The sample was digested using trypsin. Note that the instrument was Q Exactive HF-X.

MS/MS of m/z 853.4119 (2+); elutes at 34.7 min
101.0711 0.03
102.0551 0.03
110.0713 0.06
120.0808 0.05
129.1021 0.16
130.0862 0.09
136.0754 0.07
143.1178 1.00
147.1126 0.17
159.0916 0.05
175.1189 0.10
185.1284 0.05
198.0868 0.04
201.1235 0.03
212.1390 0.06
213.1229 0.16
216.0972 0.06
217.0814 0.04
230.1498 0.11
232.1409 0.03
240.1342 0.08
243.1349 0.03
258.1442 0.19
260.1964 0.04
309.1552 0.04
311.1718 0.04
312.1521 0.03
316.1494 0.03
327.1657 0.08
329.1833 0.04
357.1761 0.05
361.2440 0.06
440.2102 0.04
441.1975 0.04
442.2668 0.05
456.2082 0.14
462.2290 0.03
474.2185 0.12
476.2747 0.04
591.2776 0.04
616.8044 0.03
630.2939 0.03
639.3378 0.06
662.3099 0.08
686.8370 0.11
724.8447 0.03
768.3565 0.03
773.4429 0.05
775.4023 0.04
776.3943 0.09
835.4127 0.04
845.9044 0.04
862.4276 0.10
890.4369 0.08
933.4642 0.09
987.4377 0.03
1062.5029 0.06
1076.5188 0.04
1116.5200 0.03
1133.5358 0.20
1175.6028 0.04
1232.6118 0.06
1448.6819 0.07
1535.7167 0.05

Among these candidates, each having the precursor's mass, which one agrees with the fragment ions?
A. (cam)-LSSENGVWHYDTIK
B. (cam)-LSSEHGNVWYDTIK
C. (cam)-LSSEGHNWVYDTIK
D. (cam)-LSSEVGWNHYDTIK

(cam)-LSSEVGWNHYDTIK, labeled D. Matching the b and y ions to the spectrum gives 14 for A, 13 for B, 14 for C and 17 for D.

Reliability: 0.85
Labelled peaks: 143.1178 (a1), 1133.5358 (y9), 258.1442 (b2), 147.1126 (y1), 129.1021 (y1-H2O), 456.2082 (b4-H2O), 474.2185 (b4), 230.1498 (a2), 130.0862 (y1-NH3), 776.3943 (y6), 890.4369 (y7), 240.1342 (b2-H2O), 327.1657 (b3-H2O), 136.0754 (immonium Y), 1448.6819 (y12), 1232.6118 (y10), 361.2440 (y3), 110.0713 (immonium H), 639.3378 (y5), 159.0916 (immonium W), 1535.7167 (y13), 476.2747 (y4), 217.0814 (internal-SE), 1076.5188 (y8), 260.1964 (y2), 768.3565 (y13++), 1116.5200 (y9-NH3), 316.1494 (internal-SEV), 724.8447 (y12++), 102.0551 (immonium E), 616.8044 (y10++)